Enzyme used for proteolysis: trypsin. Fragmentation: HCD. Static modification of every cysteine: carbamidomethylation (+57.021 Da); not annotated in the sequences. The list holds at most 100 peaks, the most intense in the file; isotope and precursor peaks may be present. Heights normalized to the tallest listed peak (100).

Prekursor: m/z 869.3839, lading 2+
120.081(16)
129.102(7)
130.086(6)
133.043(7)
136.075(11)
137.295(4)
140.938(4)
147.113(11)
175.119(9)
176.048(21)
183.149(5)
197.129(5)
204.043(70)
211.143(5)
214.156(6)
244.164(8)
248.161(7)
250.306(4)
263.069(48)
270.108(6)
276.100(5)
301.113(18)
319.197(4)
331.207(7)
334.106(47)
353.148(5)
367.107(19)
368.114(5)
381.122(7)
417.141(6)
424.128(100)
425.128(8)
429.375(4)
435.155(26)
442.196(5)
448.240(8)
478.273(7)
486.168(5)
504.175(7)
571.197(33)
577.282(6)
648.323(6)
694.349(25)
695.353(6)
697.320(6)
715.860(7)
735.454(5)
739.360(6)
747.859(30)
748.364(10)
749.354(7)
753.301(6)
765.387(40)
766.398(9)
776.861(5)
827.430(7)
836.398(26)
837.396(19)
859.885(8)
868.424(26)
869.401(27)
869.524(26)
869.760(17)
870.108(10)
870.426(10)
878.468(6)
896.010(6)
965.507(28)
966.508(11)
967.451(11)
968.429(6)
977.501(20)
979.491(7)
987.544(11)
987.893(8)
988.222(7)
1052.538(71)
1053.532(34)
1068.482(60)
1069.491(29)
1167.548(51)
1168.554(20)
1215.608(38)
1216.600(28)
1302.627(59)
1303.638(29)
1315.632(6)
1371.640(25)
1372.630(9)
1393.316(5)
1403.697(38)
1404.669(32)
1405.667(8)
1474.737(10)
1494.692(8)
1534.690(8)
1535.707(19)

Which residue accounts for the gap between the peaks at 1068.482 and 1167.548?
The spacing comes out at 99.066. That corresponds to valine (V), residue mass 99.068.

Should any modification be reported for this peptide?
Yes, report carbamylation on the N-terminus.

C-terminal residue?
Lysine, written K.

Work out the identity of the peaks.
{"147.113": "y(1)", "248.161": "y(2)", "319.197": "y(3)", "448.240": "y(4)", "577.282": "y(5)", "648.323": "y(6)", "836.398": "y(8)", "1068.482": "y(10)", "1167.548": "y(11)", "1371.640": "y(13)", "204.043": "b(1)", "367.107": "b(2)", "424.128": "b(3)", "571.197": "b(4)", "129.102": "y(1)-H2O", "130.086": "y(1)-NH3", "753.301": "b(6)-H2O", "176.048": "a(1)", "120.081": "imm(F)", "133.043": "imm(C(cam))", "136.075": "imm(Y)", "368.114": "b(2) 13C", "425.128": "b(3) 13C", "837.396": "y(8) 13C", "1069.491": "y(10) 13C", "1168.554": "y(11) 13C"}

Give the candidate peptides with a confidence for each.
(carb)-CYGFVTMSTAEEATK (probable)

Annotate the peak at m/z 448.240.
The ion y(4) gives the peak at m/z 448.240; it corresponds to the last 4 residues (EATK), charge 1+.

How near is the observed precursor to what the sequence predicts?
Expected m/z 869.3766; deviation +8.4 ppm.